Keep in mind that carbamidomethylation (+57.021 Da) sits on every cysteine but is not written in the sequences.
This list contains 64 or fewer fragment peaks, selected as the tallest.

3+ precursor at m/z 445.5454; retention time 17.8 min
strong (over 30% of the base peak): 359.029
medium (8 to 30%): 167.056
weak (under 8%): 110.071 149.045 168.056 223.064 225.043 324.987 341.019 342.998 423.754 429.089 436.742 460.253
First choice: HSQADAGAHDAVR (toss-up, 60%)
Peak identities: 460.253 (y_4); 110.071 (Imm-H)

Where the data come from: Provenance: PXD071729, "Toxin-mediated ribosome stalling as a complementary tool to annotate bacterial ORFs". The sample analysed here came from Mycobacterium tuberculosis H37Rv. The protease used was trypsin. Data were collected on Orbitrap Eclipse.